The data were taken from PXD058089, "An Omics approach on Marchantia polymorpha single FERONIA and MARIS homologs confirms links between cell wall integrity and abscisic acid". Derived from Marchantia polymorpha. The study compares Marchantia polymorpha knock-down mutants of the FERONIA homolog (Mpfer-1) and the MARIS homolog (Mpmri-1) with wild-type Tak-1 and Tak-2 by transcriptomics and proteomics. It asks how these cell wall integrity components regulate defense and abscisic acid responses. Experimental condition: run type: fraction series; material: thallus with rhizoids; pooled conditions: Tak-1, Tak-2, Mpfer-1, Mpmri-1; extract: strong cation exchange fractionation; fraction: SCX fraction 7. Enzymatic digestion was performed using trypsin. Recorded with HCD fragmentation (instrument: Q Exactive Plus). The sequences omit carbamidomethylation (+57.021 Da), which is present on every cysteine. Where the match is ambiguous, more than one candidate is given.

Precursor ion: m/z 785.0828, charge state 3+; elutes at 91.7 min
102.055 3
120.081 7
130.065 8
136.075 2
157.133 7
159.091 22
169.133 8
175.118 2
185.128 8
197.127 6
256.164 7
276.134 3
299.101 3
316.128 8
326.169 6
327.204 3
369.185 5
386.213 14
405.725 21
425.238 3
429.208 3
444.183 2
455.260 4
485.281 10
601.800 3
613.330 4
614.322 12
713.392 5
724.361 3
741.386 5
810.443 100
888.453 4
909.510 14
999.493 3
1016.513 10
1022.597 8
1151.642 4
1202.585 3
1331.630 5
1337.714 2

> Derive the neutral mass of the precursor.
2352.227 Da, from (m/z − 1.00728) × 3.

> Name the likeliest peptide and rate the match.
{"AIAATNAGAFQWEIVPVEVPGGR": "very strong, 99%"}

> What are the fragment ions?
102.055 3 immonium E
120.081 7 immonium F
130.065 8 ?
136.075 2 ?
157.133 7 a2+
159.091 22 immonium W
169.133 8 internal VP-CO
175.118 2 y1+
185.128 8 b2+
197.127 6 internal VP
256.164 7 b3+
276.134 3 internal FQ
299.101 3 ?
316.128 8 internal WE
326.169 6 internal PVE
327.204 3 b4+
369.185 5 y4-NH3+
386.213 14 y4+
405.725 21 y8++
425.238 3 internal VPVE
429.208 3 internal WEI
444.183 2 internal QWE
455.260 4 y9++
485.281 10 y5+
601.800 3 ?
613.330 4 b7+
614.322 12 y6+
713.392 5 y7+
724.361 3 b9-NH3+
741.386 5 b9+
810.443 100 y8+
888.453 4 b10+
909.510 14 y9+
999.493 3 b11-NH3+
1016.513 10 b11+
1022.597 8 y10+
1151.642 4 y11+
1202.585 3 b12+
1331.630 5 b13+
1337.714 2 y12+